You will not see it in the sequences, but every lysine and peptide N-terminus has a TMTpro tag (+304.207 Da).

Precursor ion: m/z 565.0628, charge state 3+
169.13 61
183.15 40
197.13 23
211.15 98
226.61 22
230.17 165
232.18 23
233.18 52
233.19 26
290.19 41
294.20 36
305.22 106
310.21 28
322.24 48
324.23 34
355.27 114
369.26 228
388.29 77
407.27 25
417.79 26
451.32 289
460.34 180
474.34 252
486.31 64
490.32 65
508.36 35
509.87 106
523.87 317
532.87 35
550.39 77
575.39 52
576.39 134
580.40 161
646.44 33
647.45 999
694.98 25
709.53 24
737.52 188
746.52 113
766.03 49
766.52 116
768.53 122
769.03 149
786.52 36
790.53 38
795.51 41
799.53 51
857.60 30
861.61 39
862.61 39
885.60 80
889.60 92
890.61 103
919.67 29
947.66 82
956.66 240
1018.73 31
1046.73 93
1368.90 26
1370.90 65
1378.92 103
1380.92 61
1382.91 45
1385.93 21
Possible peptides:
1. KPLVPVK: confident
Calculated mass: 1692.1483 Da | Backbone bonds with an ion: 6 of 6 | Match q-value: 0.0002 | Observed mass: 1692.167 Da | Order not fixed by the main ion series: none
What each peak is:
m/z 451.32: y1
m/z 550.39: y2
m/z 647.45: y3
m/z 324.23: y3²⁺
m/z 746.52: y4
m/z 956.66: y6
m/z 737.52: b1
m/z 369.26: b1²⁺
m/z 417.79: b2²⁺
m/z 947.66: b3
m/z 474.34: b3²⁺
m/z 1046.73: b4
m/z 523.87: b4²⁺
m/z 709.53: a1
m/z 919.67: a3
m/z 1018.73: a4
m/z 169.13: internal-VP-CO
m/z 183.15: internal-PL-CO
m/z 197.13: internal-VP
m/z 211.15: internal-PL
m/z 310.21: internal-PLV
m/z 407.27: internal-PLVP
m/z 305.22: intact tag

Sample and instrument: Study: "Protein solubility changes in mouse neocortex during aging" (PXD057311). Material from Mus musculus was analysed. Neocortex tissue fractions run on short gels, in-gel trypsin digestion, TMT 18-plex labelling, pooling, basic pH reverse phase fractionation, nano C18 LC-MS/MS (90 min gradient) in data-dependent HCD mode on an Orbitrap. The sample: run type: fraction series; material: neocortex; fraction: basic pH fraction 42. Proteolysis was carried out with trypsin. The peptide ions were fragmented by HCD; the mass spectrometer was Orbitrap Exploris 480.